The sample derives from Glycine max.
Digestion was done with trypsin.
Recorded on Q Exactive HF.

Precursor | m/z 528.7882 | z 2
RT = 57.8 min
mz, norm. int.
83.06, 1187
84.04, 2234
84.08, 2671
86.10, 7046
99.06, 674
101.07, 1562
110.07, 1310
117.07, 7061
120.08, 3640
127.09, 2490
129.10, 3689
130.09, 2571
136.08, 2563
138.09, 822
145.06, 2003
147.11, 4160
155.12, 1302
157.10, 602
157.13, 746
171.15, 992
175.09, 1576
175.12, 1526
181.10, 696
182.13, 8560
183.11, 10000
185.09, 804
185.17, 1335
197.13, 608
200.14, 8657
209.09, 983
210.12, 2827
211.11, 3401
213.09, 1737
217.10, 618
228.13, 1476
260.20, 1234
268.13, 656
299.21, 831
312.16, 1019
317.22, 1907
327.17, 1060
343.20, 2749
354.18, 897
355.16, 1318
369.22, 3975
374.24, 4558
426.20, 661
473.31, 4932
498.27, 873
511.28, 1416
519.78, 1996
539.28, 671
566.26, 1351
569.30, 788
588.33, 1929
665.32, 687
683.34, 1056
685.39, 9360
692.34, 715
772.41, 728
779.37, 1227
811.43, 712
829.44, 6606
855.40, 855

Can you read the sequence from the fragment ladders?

The precursor sits at m/z 528.7882 with charge 2+, so the neutral mass is 1055.562 Da.

y series, reading in from the C-terminus, initial value water plus a proton (19.018):
y1 147.11: +128.09 = K
y2 260.20: +113.09 = L/I
y3 317.22: +57.02 = G
y4 374.24: +57.02 = G
y5 473.31: +99.07 = V
y6 588.33: +115.02 = D
y7 685.39: +97.06 = P
y8 772.41: +87.02 = S
y9 829.44: +57.03 = G
Beyond the last y ion, up to the whole peptide (MH+): 227.13 = maybe A + R, or L/I + N, or Q + V; order not shown

Stepping through the b ions from the N-terminus, beginning from a proton (1.007):
b2 228.13: +227.12 = maybe A + R, or L/I + N, or Q + V; order not shown
b ion 683.34: +455.21 = residues left unassigned

Putting the steps together: [227.12]GSPDVGGLK. This is not a full sequence. L is written for L/I.

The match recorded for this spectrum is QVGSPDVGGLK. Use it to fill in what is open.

- QV: calculated 227.127, observed 227.12
The peptide's calculated mass is 1055.561 Da.

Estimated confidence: near certain
Peak annotations:
147.11  y1
260.20  y2
317.22  y3
374.24  y4
473.31  y5
588.33  y6
685.39  y7
343.20  y7++
772.41  y8
829.44  y9
228.13  b2
683.34  b7
129.10  y1-H2O
130.09  y1-NH3
299.21  y3-H2O
811.43  y9-H2O
210.12  b2-H2O
211.11  b2-NH3
268.13  b3-NH3
354.18  b4-H2O
355.16  b4-NH3
566.26  b6-H2O
665.32  b7-H2O
779.37  b9-H2O
101.07  a1
200.14  a2
519.78  prec-H2O++
117.07  int GS-CO
145.06  int GS
157.10  int VG
185.09  int SP
213.09  int PD
312.16  int PDV
426.20  int PDVGG
539.28  int PDVGGL
84.04  imm. Q-NH3
84.08  imm. K-NH3
86.10  imm. L/I